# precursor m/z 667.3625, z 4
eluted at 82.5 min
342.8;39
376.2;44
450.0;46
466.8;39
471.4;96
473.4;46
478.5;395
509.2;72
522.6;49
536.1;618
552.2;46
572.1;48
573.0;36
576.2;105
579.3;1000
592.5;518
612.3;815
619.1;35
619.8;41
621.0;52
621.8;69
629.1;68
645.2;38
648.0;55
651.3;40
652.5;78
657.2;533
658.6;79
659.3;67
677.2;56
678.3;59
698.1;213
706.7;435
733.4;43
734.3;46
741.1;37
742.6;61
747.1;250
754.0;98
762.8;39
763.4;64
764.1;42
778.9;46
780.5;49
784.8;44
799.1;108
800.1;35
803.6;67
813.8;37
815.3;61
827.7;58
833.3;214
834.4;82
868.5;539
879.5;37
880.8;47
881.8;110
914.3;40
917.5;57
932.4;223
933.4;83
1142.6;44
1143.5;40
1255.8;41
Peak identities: y1+ (376.2); y11+++ (471.4); y7++ (478.5); y8++ (536.1); b5+ (576.2); y14+++ (579.3); y9++ (592.5); y15+++ (612.3); y10++ (657.2); b6-H2O+ (659.3); b6+ (677.2); y18+++ or y11-NH3++ (698.1); y11++ (706.7); b7+ (734.3); y19+++ (747.1); y12-H2O++ (754.0); b15++ (799.1); b8-H2O+ (815.3); b8+ (833.3); b8+ iso1 (834.4); y14++ (868.5); y15++ (917.5); b9+ (932.4); b9+ iso1 (933.4); b11+ (1142.6); b11+ iso1 (1143.5); b12+ (1255.8)
Candidates:
* GEELFTGVVPILVELDGDVNGHK[+229.1629] 99%
Molecular formula: C117[13C]4H193N28[15N]O38
Calculated mass: 2665.4166 Da
Share of listed intensity explained: 78%
Neutral mass: 2665.421 Da
Residues whose order the peaks leave open: G1-L4, P10-I11, G17-H22

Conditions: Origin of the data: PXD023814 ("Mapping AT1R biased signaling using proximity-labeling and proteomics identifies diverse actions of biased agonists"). The biological source of the sample is Homo sapiens. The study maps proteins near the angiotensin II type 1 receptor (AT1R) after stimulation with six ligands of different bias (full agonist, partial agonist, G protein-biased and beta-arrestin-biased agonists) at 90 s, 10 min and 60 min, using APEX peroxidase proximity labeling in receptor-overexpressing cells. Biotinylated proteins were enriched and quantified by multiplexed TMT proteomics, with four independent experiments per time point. Sample conditions: material: cells (streptavidin-enriched proximity-labeled proteins); genotype: doxycycline-inducible AT1R-APEX overexpression; extract: biotin-streptavidin enrichment; method: TMT multiplexed labeling, Orbitrap. Protein digestion was performed with trypsin. The data were collected using CID fragmentation. MS2 resolution: low (0.5 m/z tolerance).